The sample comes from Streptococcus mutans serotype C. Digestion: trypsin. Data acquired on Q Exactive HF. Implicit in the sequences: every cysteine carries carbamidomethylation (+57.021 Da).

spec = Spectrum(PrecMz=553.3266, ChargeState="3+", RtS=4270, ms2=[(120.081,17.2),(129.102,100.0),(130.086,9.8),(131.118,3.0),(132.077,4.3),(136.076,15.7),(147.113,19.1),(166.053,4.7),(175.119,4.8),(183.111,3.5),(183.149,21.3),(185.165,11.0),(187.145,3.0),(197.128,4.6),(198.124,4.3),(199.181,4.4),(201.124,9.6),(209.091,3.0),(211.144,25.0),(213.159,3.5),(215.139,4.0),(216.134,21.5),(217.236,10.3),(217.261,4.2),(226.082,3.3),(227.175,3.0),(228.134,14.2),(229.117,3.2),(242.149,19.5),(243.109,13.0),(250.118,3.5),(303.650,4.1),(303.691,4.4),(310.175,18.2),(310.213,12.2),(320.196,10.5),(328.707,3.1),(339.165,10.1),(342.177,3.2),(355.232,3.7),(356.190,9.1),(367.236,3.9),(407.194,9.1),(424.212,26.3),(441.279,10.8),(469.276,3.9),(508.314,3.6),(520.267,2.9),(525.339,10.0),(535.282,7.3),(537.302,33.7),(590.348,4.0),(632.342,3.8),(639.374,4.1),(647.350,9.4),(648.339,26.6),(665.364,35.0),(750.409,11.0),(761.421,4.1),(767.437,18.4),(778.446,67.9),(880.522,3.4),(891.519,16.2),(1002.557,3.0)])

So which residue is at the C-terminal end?
Lysine [K].

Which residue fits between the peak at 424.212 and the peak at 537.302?
For a gap of 113.090, the match is leucine or isoleucine (L/I), with residue mass 113.084.

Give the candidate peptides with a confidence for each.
{"SKPLVNQLLQLNYK": 0.99}

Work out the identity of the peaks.
129.102 (y1-H2O), 778.446 (y6), 665.364 (y5), 537.302 (y4), 648.339 (y5-NH3), 424.212 (y3), 211.144 (PL internal), 216.134 (b2), 183.149 (PL-CO internal), 242.149 (QL internal), 147.113 (y1), 767.437 (b7), 310.175 (y2), 891.519 (y7), 136.076 (immonium Y), 228.134 (LN internal), 243.109 (NQ internal), 310.213 (PLV internal), 185.165 (LV-CO internal), 750.409 (b7-NH3), 320.196 (b6++), 525.339 (b5), 130.086 (y1-NH3), 407.194 (y3-NH3), 356.190 (NQL internal), 199.181 (LL-CO internal), 198.124 (b2-H2O), 639.374 (b6), 761.421 (y6-NH3), 469.276 (NQLL internal), 355.232 (QLL internal), 508.314 (b5-NH3), 213.159 (LV internal), 880.522 (b8), 342.177 (VNQ internal), 227.175 (LL internal), 1002.557 (y8-NH3), 520.267 (y4-NH3)

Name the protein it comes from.
Phosphotransferase family protein (IGS65_005795, A0AAX1K1D4), residues 96 to 109.

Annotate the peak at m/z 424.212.
The ion y3 gives the peak at m/z 424.212; it corresponds to the last 3 residues (NYK), charge 1+.